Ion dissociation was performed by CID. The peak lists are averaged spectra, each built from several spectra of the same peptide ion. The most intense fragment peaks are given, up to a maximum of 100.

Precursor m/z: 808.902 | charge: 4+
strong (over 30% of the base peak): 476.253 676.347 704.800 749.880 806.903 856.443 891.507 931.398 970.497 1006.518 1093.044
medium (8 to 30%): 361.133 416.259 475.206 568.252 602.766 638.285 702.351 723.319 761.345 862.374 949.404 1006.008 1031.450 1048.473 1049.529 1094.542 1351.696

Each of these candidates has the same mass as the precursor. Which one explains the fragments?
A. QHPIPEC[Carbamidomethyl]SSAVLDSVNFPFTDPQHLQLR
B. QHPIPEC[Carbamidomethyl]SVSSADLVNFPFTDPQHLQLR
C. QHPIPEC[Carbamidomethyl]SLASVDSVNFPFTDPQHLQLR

Answer: B

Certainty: very strong, 98%
Ion assignments: 416.259 = y3+ | 891.507 = y7+ | 1006.518 = y8+ | 1351.696 = y11+ | 676.347 = y11++ | 749.880 = y12++ | 806.903 = y13++ | 856.443 = y14++ | 970.497 = y16++ | 1006.008 = y17++ | 1049.529 = y18++ | 1093.044 = y19++ | 476.253 = b4+ | 702.351 = b6+ | 862.374 = b7+ | 949.404 = b8+ | 475.206 = b8++ | 1048.473 = b9+ | 568.252 = b10++ | 704.800 = b13++ | 761.345 = b14++ | 931.398 = b8-H2O+ | 1031.450 = b9-NH3+ | 602.766 = b11-H2O++ | 638.285 = b12-H2O++ | 361.133 = internal SSAD